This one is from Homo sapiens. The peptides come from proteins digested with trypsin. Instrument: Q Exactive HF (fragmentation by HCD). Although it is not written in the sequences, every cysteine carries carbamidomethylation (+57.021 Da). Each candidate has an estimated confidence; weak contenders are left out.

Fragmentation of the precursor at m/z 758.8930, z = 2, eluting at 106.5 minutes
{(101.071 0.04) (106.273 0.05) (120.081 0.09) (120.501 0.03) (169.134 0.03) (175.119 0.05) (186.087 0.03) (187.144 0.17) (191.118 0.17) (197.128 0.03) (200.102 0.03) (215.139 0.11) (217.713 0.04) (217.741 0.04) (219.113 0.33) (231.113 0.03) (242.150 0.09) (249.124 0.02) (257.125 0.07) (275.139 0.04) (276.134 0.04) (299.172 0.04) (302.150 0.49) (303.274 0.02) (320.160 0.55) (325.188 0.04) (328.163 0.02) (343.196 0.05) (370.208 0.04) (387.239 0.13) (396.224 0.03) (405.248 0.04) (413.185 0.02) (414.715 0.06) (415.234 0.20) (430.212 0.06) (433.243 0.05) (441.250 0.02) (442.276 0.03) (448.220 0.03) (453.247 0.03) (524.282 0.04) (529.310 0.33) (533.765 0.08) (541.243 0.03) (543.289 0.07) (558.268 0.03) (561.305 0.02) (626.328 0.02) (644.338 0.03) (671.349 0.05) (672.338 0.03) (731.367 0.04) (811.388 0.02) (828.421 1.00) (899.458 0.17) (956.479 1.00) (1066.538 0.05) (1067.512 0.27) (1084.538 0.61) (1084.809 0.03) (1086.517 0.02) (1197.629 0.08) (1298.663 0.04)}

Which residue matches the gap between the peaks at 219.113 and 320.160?
That is a gap of 101.047, so it matches threonine (T) (residue mass 101.048).

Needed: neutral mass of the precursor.
It comes to 1515.771 Da, via (m/z − 1.00728) × 2.

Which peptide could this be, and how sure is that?
AFTIQGAPSDSGPLR
ID confidence: 0.99

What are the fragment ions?
828.421 -> y8, 956.479 -> y10, 1084.538 -> y11, 320.160 -> b3, 302.150 -> b3-H2O, 219.113 -> b2, 529.310 -> y5, 1067.512 -> y11-NH3, 415.234 -> b4-H2O, 187.144 -> internal TI-CO, 191.118 -> a2, 899.458 -> y9, 215.139 -> internal TI, 120.081 -> imm(F), 242.150 -> internal IQ, 533.765 -> y11-H2O++, 1197.629 -> y12, 543.289 -> b5-H2O, 257.125 -> internal QGA, 414.715 -> y8++, 343.196 -> internal TIQ, 175.119 -> y1, 433.243 -> b4, 671.349 -> b7-H2O, 299.172 -> internal IQG, 1298.663 -> y13, 370.208 -> internal IQGA, 325.188 -> internal TIQ-H2O, 405.248 -> a4, 731.367 -> y7, 101.071 -> imm(Q), 644.338 -> y6, 197.128 -> internal TI-H2O, 186.087 -> internal QG, 231.113 -> internal FT-H2O, 672.338 -> b7-NH3, 442.276 -> y4, 249.124 -> internal FT, 561.305 -> b5, 626.328 -> y6-H2O, 811.388 -> y8-NH3

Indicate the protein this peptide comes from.
Amphiphysin (AMPH, P49418), residues 242 to 256.

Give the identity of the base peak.
m/z 828.421 is due to y8, that is, the last 8 residues (PSDSGPLR), charge 1+.

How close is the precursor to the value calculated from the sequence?
m/z calculated: 758.8914. Resulting error: +2.2 ppm.